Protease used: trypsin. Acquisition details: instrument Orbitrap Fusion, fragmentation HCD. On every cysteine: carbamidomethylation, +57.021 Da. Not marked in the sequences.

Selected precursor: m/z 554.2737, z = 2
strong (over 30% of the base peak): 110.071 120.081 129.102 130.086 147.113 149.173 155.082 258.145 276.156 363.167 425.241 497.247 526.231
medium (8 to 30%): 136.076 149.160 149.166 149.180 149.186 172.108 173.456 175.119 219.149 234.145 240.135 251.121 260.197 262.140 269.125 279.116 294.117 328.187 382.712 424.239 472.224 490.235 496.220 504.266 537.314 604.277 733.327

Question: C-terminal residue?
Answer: Residue: lysine (K).

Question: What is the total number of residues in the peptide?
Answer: Peptide length = 9 residues.

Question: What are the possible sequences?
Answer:
  (-17.03)-QNLHQEIDK (99%)

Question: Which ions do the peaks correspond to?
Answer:
110.07,immonium H
129.10,y1-H2O
130.09,y1-NH3
147.11,y1
262.14,y2
504.27,y4
733.33,b6

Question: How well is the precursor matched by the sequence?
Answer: A theoretical m/z of 554.2751 puts the error at -2.5 ppm.

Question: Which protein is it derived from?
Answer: RnfABCDGE type electron transport complex subunit B (EII28_05450, A0A3P1VWC9), residues 423 to 431 (other genes whose proteins hold it: 2).

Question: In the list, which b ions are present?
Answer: b6.

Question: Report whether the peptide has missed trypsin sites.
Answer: Missed cleavages: none.